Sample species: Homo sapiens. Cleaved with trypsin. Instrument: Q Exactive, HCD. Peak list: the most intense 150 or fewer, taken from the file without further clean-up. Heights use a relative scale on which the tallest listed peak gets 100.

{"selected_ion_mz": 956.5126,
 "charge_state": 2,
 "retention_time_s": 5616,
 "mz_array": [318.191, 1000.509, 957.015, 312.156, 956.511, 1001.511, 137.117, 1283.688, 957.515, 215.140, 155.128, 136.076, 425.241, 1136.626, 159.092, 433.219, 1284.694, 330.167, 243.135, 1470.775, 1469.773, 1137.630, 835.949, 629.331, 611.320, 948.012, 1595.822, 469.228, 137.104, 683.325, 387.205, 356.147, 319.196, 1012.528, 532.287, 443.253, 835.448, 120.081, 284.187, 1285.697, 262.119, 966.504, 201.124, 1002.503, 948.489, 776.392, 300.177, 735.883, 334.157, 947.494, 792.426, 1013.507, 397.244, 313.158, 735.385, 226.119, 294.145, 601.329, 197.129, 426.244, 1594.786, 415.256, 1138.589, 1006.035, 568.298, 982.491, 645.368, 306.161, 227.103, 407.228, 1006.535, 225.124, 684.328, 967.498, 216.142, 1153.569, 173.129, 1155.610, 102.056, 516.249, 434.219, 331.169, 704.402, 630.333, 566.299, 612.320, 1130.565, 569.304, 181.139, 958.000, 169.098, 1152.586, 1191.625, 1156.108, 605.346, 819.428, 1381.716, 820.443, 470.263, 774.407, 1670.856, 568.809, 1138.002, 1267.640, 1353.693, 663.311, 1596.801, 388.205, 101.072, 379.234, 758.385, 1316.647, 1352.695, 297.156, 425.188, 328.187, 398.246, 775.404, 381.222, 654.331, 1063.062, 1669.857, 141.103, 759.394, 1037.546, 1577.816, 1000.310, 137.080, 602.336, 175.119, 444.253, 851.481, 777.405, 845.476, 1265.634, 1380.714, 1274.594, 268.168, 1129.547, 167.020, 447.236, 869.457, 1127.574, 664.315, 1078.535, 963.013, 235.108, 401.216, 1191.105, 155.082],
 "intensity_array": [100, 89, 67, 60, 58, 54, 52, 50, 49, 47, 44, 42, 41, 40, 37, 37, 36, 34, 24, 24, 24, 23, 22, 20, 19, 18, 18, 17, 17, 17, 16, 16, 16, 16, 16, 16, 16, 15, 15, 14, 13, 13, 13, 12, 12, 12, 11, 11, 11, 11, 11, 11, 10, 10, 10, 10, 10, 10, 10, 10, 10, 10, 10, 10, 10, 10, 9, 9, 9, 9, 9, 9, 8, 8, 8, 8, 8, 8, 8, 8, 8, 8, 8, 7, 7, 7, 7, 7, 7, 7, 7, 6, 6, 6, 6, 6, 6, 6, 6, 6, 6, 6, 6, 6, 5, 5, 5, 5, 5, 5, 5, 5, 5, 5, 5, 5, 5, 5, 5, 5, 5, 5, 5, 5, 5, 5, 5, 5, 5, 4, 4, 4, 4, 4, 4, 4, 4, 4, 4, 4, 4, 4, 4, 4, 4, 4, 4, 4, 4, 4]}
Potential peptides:
1. EISLWFK[Label:13C(6)15N(2)]PEELVDYK[Label:13C(6)15N(2)]	0.99
PTMs: a heavy SILAC label on K7 and a heavy SILAC label on K15
Chemical formula: C79[13C]12H134N14[15N]4O26
Precursor error: +5.5 ppm
Backbone bonds with an ion: 12 of 14
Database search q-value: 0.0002
Species: Homo sapiens
Order not fixed by the main ion series: E1-I2, P8-E9
Assignments:
y_1 +K[Label:13C(6)15N(2)]	155.128
y_2 +Y	318.191
y_3 +D	433.219
y_4 +V	532.287
y_5 +L	645.368
y_6 +E	774.407
y_8 +PE	1000.509
y_9 +K[Label:13C(6)15N(2)]	1136.626
y_9++	568.809
y_10 +F	1283.688
y_11 +W	1469.773
y_11++	735.385
y_13 +SL	1669.857
y_13++	835.448
b_2 +EI	243.135
b_3 +S	330.167
b_4 +L	443.253
b_5 +W	629.331
b_6 +F	776.392
b_9 +K[Label:13C(6)15N(2)]PE	1138.589
b_10 +E	1267.640
b_11 +L	1380.714
y_1-H2O	137.117
y_8-H2O	982.491
b_2-H2O	225.124
b_3-H2O	312.156
b_4-H2O	425.241
b_5-H2O	611.320
b_6-H2O	758.385
b_13-NH3	1577.816
a_1	102.056
a_2	215.140
a_4	415.256
p-H2O++	947.494
p-NH3++	948.012
p++	956.511
int. IS-CO	173.129
int. IS	201.124
int. PE	227.103
int. FK[Label:13C(6)15N(2)]	284.187
int. WF-CO	306.161
int. LVD	328.187
int. WF	334.157
int. PEE	356.147
int. SLW	387.205
int. LWF	447.236
int. PEEL	469.228
int. WFK[Label:13C(6)15N(2)]	470.263
int. PEELV	568.298
int. PEELVD	683.325
F immonium	120.081
Y immonium	136.076
W immonium	159.092
Y immonium iso1	137.080
a_2 iso1	216.142
b_3-H2O iso1	313.158
y_2 iso1	319.196
b_3 iso1	331.169
int. SLW iso1	388.205
b_4-H2O iso1	426.244
y_3 iso1	434.219
b_4 iso1	444.253
int. PEELV iso1	569.304
b_5-H2O iso1	612.320
b_5 iso1	630.333
int. PEELVD iso1	684.328
y_11++ iso1	735.883
b_6-H2O iso1	759.394
y_6 iso1	775.404
y_13++ iso1	835.949
p++ iso1	957.015
p++ iso2	957.515
y_8 iso1	1001.511
y_9 iso1	1137.630
y_10 iso1	1284.694
y_10 iso2	1285.697
b_11 iso1	1381.716
y_11 iso1	1470.775
y_13 iso1	1670.856